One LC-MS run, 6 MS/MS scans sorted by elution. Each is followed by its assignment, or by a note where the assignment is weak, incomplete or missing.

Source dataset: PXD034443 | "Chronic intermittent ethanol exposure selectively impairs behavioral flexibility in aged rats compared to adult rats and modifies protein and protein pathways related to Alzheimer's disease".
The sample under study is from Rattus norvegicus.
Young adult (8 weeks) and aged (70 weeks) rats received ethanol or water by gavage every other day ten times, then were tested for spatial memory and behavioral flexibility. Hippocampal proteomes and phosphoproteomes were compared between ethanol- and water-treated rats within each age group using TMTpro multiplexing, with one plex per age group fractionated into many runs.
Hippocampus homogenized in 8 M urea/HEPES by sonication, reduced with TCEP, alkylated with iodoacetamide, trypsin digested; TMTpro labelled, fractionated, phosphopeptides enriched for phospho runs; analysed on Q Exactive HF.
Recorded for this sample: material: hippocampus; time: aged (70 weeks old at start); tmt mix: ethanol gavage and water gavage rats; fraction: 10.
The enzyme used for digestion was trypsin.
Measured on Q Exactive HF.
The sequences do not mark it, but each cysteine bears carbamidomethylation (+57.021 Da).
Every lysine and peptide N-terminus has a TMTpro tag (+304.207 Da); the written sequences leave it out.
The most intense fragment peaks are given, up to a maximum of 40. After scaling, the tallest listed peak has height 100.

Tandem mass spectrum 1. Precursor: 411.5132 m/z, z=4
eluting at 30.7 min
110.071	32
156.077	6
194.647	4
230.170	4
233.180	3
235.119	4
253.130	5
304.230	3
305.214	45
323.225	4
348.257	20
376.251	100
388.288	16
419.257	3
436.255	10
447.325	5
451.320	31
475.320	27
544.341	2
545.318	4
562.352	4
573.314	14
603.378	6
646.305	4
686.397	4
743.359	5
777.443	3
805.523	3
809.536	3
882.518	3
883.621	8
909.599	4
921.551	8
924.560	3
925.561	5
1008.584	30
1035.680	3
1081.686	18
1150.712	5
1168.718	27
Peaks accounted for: y1 +K at 451.320, y2 +K at 883.621, y4 +DT[-18.0106] at 1081.686, y5 +S at 1168.718, b1 +A at 376.251, b2 +V at 475.320, b3 +S at 562.352, y5-H2O at 1150.712, b3-H2O at 544.341, a1 at 348.257, a2 at 447.325, intact tag at 305.214
Peptide: AVSDT[-18.0106]KK
Reliability: 55%
Lower-ranked matches: AVSD[-18.0106]TKK, 25%; AVS[-18.0106]DTKK, 5%
These differ only in where the modification sits.

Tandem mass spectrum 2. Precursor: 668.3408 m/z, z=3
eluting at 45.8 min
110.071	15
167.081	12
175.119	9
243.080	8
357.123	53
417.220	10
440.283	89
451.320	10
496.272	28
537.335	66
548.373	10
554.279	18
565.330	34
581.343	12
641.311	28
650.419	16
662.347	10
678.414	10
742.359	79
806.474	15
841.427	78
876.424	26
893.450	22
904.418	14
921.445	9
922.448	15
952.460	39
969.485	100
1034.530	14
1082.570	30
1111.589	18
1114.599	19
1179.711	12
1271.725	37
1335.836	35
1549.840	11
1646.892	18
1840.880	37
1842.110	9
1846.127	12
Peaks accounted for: y1 +R at 175.119, y3 +QN at 417.220, y4 +H at 554.279, y5 +S at 641.311, y6 +T at 742.359, y7 +V at 841.427, y8 +Q at 969.485, y9 +I at 1082.570, b5 at 921.445, b6 +I at 1034.530, y8-NH3 at 952.460, b5-NH3 at 904.418, a5 at 893.450, Imm-H at 110.071
Peptide: QMN[-17.0265]PYIQVTSHQNR
Reliability: 45%
Lower-ranked matches: Q[-17.0265]MNPYIQVTSHQNR, 25%
These differ only in where the modification sits.

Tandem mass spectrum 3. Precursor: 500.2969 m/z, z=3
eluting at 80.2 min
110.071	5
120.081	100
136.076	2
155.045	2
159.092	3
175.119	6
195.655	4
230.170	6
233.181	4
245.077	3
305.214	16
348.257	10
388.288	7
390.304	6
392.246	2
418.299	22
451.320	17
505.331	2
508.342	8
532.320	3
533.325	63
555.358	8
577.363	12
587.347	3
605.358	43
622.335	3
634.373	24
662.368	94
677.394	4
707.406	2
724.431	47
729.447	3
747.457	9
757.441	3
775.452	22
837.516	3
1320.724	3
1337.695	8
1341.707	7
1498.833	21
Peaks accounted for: y1 +K at 451.320, y2 +G at 508.342, y3 +S[-18.0106] at 577.363, y4 +F at 724.431, y5 +L at 837.516, b1 +I at 418.299, b2 +D at 533.325, b3 +E at 662.368, b4 +L at 775.452, y4-NH3 at 707.406, b4-H2O at 757.441, a1 at 390.304, a2 at 505.331, a3 at 634.373, a4 at 747.457, int DE at 245.077, Imm-F at 120.081, intact tag at 305.214
Peptide: IDELFS[-18.0106]GK
Reliability: 90%
Matched intensity: 74%
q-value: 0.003
Residues the ladder does not order: none

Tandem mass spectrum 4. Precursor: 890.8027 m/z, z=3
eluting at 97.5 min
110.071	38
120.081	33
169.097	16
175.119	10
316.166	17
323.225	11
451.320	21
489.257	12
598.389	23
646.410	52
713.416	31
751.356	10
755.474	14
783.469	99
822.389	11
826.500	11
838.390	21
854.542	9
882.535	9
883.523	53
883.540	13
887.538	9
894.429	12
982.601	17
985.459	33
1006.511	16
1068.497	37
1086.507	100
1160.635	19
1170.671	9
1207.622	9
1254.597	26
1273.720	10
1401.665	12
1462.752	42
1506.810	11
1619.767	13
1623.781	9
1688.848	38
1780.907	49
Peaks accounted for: y1 +K at 451.320, y2 +F at 598.389, y3 +D at 713.416, y4 +I at 826.500, y5 +G at 883.523, y8 +STV at 1170.671, b4 at 751.356, b5 +S at 838.390, b6 +F at 985.459, b7 +T at 1086.507, b9 +PA at 1254.597, b10 +F at 1401.665, b7-H2O at 1068.497, int PA at 169.097, int PAF at 316.166, Imm-F at 120.081
Peptide: YAD[-18.0106]DSFTPAFVSTVGIDFK
Reliability: 40%
Lower-ranked matches: YADD[-18.0106]SFTPAFVSTVGIDFK, 40%
These differ only in where the modification sits.

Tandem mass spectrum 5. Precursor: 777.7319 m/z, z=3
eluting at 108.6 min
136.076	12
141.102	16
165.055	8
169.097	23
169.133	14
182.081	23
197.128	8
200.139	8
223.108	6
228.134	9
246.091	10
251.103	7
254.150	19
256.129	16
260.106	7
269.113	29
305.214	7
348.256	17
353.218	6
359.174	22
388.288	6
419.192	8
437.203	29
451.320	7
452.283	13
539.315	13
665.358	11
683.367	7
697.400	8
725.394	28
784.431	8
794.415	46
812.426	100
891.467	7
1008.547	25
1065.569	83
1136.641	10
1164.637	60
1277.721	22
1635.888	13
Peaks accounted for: y1 +Y at 182.081, y2 +S at 269.113, y4 +PA at 437.203, b1 +F at 452.283, b2 +S at 539.315, b3 +W at 725.394, b4 +S at 812.426, b6 +PV at 1008.547, b7 +G at 1065.569, b8 +V at 1164.637, b9 +L at 1277.721, b12 +MNI at 1635.888, y2-H2O at 251.103, y4-H2O at 419.192, b4-H2O at 794.415, b5-H2O at 891.467, a3 at 697.400, a4 at 784.431, a8 at 1136.641, int PA-CO at 141.102, int PA at 169.097, int PV-CO at 169.133, int PV at 197.128, int NI-CO at 200.139, int NI at 228.134, int MN at 246.091, int PVG at 254.150, int PAS at 256.129, int MQ at 260.106, int PVGV at 353.218, int LMN at 359.174, Imm-Y at 136.076, intact tag at 305.214
Peptide: FSWSPVGVLMNIMQPASY
Reliability: 99%
Matched intensity: 92%
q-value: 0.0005
Residues the ladder does not order: P5-V6, M10-I12, M13-Q14, P15-A16

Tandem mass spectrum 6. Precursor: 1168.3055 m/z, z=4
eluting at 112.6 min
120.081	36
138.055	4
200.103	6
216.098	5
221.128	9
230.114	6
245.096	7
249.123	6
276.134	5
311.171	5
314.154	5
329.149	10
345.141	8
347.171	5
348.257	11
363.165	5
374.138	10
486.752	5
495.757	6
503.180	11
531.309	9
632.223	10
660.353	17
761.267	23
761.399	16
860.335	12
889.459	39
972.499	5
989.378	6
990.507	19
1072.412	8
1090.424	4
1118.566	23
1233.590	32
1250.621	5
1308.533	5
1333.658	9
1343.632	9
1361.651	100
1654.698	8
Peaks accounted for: y2 +FY at 329.149, b2 +PE at 531.309, b3 +E at 660.353, b4 +T at 761.399, b5 +Q at 889.459, b6 +T at 990.507, b7 +Q at 1118.566, b8 +D at 1233.590, b9 +Q at 1361.651, b6-H2O at 972.499, b9-H2O at 1343.632, a9 at 1333.658, int QA at 200.103, int NT at 216.098, int TF-CO at 221.128, int TQ at 230.114, int TF at 249.123, int FQ at 276.134, int TQD at 345.141, int AFQ at 347.171, int NTF at 363.165, Imm-F at 120.081
Peptide: PEETQTQDQPMEEEEVETFAFQAEIAQLM[+15.9949]SLIINTFY
Reliability: 45%
Lower-ranked matches: PEETQTQDQPM[+15.9949]EEEEVETFAFQAEIAQLMSLIINTFY, 40%; PEETQTQDQP[+15.9949]MEEEEVETFAFQAEIAQLMSLIINTFY, 5%
These differ only in where the modification sits.
From protein: Heat shock protein HSP 90-alpha (Hsp90aa1, P82995)